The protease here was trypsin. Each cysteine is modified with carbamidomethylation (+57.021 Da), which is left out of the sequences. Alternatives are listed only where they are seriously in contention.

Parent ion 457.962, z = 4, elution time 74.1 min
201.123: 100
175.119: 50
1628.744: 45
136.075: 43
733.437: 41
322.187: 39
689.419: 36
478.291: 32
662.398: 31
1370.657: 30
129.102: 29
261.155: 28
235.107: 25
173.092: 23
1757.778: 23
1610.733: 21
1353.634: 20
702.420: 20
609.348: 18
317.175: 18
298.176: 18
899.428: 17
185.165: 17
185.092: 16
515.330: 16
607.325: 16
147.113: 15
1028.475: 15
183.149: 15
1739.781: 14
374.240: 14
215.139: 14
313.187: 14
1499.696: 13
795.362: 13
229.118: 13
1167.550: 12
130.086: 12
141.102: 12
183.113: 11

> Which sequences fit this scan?
AEEEWREYEEFRR
Chance of being right: 0.99
Close rivals: n/a

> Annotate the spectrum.
136.075 → Y immonium
173.092 → a2
175.119 → y1
478.291 → y3
607.325 → y4
899.428 → y6
1028.475 → y7
1167.550 → y8-NH3
1353.634 → y9-NH3
1370.657 → y9
1499.696 → y10
1610.733 → y11-H2O
1628.744 → y11
1739.781 → y12-H2O
1757.778 → y12

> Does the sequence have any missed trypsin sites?
2 altogether: after R6 and R12.

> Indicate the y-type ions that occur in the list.
y1, y3, y4, y6, y7, y9, y10, y11 and y12.

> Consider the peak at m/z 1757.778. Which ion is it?
Peak at m/z 1757.778, assigned y12: the last 12 residues (EEEWREYEEFRR), charge 1+.

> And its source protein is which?
Troponin t, invertebrate, putative (A0A5K4EZE2), residues 43 to 55; it is shared, with other genes numbering 1.